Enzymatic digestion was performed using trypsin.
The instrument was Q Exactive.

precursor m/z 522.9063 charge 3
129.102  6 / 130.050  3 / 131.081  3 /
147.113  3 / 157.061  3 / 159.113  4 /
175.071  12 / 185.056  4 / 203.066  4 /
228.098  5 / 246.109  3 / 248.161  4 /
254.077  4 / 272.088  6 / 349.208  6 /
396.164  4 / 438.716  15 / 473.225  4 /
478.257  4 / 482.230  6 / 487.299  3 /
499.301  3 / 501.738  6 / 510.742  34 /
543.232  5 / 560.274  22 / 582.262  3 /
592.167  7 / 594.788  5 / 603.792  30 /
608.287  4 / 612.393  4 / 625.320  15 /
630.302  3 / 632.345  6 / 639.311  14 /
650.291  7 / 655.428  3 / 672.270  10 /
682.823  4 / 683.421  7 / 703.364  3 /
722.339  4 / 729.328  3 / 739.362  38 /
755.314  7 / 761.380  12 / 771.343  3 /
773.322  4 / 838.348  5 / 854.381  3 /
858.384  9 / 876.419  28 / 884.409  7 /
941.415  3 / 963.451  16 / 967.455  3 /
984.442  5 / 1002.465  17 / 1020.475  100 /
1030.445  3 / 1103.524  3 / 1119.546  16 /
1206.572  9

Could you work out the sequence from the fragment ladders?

For the precursor at m/z 522.9063 in charge state 3+, the neutral mass is 1565.697 Da.

Start at 19.018 (water plus a proton) and follow the y series from the C-terminus:
y1 147.113: +128.095 = K
y2 248.161: +101.048 = T
y3 349.208: +101.047 = T
y4 478.257: +129.049 = E
y5 625.320: +147.063 = F
y6 739.362: +114.042 = N
y7 876.419: +137.057 = H
y8 963.451: +87.032 = S
y9 1020.475: +57.024 = G
y10 1119.546: +99.071 = V
y11 1206.572: +87.026 = S
Difference between MH+ and the last y ion: 360.13 = a gap, not read here

Combined: (360.13 Da)SVGSHNFETTK. These steps give only the mass of each gap.

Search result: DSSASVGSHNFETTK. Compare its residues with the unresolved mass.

DSSA weighs 360.128, for the gap of 360.13.
The whole peptide comes to 1565.696 Da, against 1565.697 measured.

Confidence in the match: very strong, 99%
Ion assignments:
1020.48	y9
739.36	y6
510.74	y9++
603.79	y11++
876.42	y7
560.27	y10++
1002.47	y9-H2O
1119.55	y10
963.45	y8
438.72	y7++
625.32	y5
639.31	y12++
175.07	a2
1206.57	y11
272.09	b3-H2O
349.21	y3
482.23	y8++
129.10	y1-H2O
501.74	y9-H2O++
228.10	int SSA-H2O
594.79	y11-H2O++
478.26	y4
185.06	b2-H2O
248.16	y2
203.07	b2
682.82	y13++
722.34	y6-NH3
396.16	int GSHN
473.23	y8-H2O++
608.29	y5-NH3
147.11	y1
246.11	int SSA
630.30	y12-H2O++